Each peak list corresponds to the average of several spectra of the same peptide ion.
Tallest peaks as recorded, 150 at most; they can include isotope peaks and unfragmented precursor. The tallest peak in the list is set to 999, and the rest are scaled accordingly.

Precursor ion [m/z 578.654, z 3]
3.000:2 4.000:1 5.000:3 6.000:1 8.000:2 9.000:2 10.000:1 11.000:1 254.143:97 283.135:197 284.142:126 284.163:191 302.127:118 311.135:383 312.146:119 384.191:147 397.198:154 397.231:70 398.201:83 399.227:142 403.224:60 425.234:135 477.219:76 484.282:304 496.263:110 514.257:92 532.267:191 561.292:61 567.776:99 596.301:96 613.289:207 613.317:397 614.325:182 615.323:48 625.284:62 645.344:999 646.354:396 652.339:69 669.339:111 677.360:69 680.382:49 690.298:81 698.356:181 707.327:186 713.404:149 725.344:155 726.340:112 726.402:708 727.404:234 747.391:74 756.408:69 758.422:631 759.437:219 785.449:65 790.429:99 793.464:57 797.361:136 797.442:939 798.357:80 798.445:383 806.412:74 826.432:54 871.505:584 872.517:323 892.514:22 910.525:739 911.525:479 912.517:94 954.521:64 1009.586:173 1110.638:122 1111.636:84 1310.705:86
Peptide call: FYIAETVLAIESIHK
How sure: near certain, 99%
Other contenders: none
Calculated monoisotopic mass: 1732.9400 Da; Matched intensity: 51%
What each peak is: y2 at 284.163, y4 at 484.282, y5 at 613.317, y6 at 726.402, y7 at 797.442, y7++ at 399.227, y8 at 910.525, y9 at 1009.586, y10 at 1110.638, y12 at 1310.705, b2 at 311.135, b6 at 725.344, y5-NH3 at 596.301, y8-H2O at 892.514, b6-H2O at 707.327, b7-H2O at 806.412, a2 at 283.135, AET internal at 302.127, y5 M+1 at 614.325, y5 M+2 at 615.323, b6 M+1 at 726.340, y6 M+1 at 727.404, y7 M+1 at 798.445, y8 M+1 at 911.525, y8 M+2 at 912.517, y10 M+1 at 1111.636

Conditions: Sample species: Zea mays. How were the ions fragmented? By CID.